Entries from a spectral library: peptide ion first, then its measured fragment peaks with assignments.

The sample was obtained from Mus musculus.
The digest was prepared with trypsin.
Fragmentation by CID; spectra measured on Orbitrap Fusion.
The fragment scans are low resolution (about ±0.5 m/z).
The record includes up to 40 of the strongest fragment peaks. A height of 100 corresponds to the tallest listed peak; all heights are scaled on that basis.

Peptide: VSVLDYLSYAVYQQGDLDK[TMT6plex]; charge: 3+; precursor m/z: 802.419
376.47,27 [y1+]
453.17,11
491.48,51 [y2+]
492.49,10 [y2+ isotope]
507.92,7
517.18,18 [y7++]
590.13,15
598.74,100 [y8++]
604.52,18 [y3+]
639.30,7
648.28,43 [y9++]
674.66,10 [y10-H2O++]
677.49,7 [b6+]
683.76,91 [y10++]
719.51,10 [y4+]
762.40,6 [a7+]
765.33,32 [y11++]
772.44,8 [b7-H2O+]
776.45,30 [y5+]
777.60,9 [y5+ isotope]
784.31,7
790.54,18 [b7+]
791.73,9 [b7+ isotope]
808.94,11
865.12,8 [y13++]
901.96,11
904.54,11 [y6+]
958.56,31
1004.53,10
1022.42,11
1023.41,10
1040.37,16
1041.42,12
1111.40,10
1112.41,7
1192.52,9
1193.49,7
1210.51,22 [b11+]
1211.52,20 [b11+ isotope]
1212.56,7
Estimated probability: 99%

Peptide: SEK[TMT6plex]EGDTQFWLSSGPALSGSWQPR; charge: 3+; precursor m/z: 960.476
719.63,13 [b10++]
730.41,37 [y6+]
767.16,20
776.11,44 [b11++]
800.95,28
817.41,59 [y7+]
818.44,21 [y7+ isotope]
819.68,23 [b12++]
827.57,13
845.46,11
854.05,20 [b13-H2O++]
863.11,24 [b13++]
882.72,40
891.65,43 [b14++]
904.02,14
911.02,15
930.44,23 [y8+]
942.57,13
948.62,12
1023.52,19
1031.84,29 [b17++]
1032.66,33
1067.03,12
1075.45,18 [b18++]
1076.22,16
1098.52,52 [y10+]
1099.49,29 [y10+ isotope]
1104.62,15
1147.55,14 [b20++]
1155.43,41 [y11+]
1156.53,24 [y11+ isotope]
1205.10,11
1231.76,23 [b21-H2O++]
1240.64,22 [b21++]
1242.46,20 [y12+]
1243.49,12 [y12+ isotope]
1296.18,20
1304.82,100 [b22++]
1329.47,27 [y13+]
1330.49,16 [y13+ isotope]
Estimated probability: 99%

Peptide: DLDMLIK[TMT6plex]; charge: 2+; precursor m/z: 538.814
340.28,10
344.30,8 [b3+]
376.41,100 [y1+]
377.46,17 [y1+ isotope]
384.46,6
420.46,6
437.27,6
438.33,6
447.34,7
448.32,9
449.34,21
463.33,6
475.30,24 [b4+]
476.35,7 [b4+ isotope]
489.43,57 [y2+]
490.50,12 [y2+ isotope]
494.80,9
505.29,7
506.55,16
516.02,6
520.30,19
521.37,48
522.54,22
527.09,13
529.95,51 [prec-H2O++]
555.44,6
562.46,11
570.48,7
580.22,6
587.41,6
588.27,37 [b5+]
589.25,11 [b5+ isotope]
602.44,29 [y3+]
603.59,10 [y3+ isotope]
620.16,7
621.42,7
659.23,7
701.33,60 [b6+]
702.46,17 [b6+ isotope]
733.47,11 [y4+]
Estimated probability: 90%

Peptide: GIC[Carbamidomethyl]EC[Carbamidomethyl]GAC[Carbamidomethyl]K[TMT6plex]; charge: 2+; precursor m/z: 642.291
290.30,6
331.40,9
369.37,3
376.40,28 [y1+]
377.36,4 [y1+ isotope]
413.04,3
432.31,2 [a4+]
450.23,3
460.23,8 [b4+]
477.26,2 [y6++]
535.59,4
536.44,49 [y2+]
537.46,7 [y2+ isotope]
548.49,8 [y7-H2O++]
557.46,100 [y7++]
578.27,2
588.12,8
602.22,2 [b5-H2O+]
607.39,11 [y3+]
608.34,3 [y3+ isotope]
620.27,17 [b5+]
621.32,4 [b5+ isotope]
624.16,4
625.07,6
633.53,19 [prec-H2O++]
663.63,3
664.42,35 [y4+]
665.38,8 [y4+ isotope]
677.27,4 [b6+]
730.23,6 [b7-H2O+]
731.21,2 [b7-H2O+ isotope]
748.27,21 [b7+]
749.32,6 [b7+ isotope]
824.44,30 [y5+]
825.46,10 [y5+ isotope]
890.22,2
908.28,13 [b8+]
909.34,6 [b8+ isotope]
953.43,17 [y6+]
954.47,6 [y6+ isotope]
Estimated probability: 99%